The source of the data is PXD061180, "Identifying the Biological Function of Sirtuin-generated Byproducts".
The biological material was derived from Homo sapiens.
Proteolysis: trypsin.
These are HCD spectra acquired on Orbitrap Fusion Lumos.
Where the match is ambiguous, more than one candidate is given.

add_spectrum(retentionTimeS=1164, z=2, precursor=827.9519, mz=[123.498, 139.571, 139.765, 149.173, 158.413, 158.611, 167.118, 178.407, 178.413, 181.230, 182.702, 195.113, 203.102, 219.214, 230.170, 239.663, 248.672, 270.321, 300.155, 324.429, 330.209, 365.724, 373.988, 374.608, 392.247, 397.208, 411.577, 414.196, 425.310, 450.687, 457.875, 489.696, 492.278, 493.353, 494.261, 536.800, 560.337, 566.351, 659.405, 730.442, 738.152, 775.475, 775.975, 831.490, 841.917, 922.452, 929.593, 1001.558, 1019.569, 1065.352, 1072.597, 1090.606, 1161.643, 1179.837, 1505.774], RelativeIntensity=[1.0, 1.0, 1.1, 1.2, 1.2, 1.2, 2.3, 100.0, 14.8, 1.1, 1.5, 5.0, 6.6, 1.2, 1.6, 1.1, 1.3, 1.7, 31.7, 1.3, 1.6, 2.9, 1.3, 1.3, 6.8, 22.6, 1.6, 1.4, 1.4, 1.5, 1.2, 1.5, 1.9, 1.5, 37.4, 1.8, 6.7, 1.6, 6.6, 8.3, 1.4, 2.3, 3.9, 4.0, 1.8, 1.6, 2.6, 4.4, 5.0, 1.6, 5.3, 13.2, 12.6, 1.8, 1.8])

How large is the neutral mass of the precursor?
With 1.00728 as the proton mass, (m/z − 1.00728) × 2 = 1653.889 Da.

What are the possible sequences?
  (+304.21)-SPAVATSTAAPPPPS (prob. 0.99)

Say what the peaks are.
mz,ion
167.118,PP-CO internal
195.113,PP internal
203.102,y2
300.155,y3
392.247,b1
397.208,y4
494.261,y5
560.337,b3
659.405,b4
730.442,b5
831.490,b6
1001.558,b8-H2O
1019.569,b8
1072.597,b9-H2O
1090.606,b9
1161.643,b10

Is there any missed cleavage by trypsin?
The peptide contains none.

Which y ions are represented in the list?
y2, y3, y4 and y5.

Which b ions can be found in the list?
b1, b3, b4, b5, b6, b8, b9 and b10.

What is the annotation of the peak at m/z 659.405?
The peak at m/z 659.405 comes from b4, that is, the first 4 residues (SPAV), charge 1+.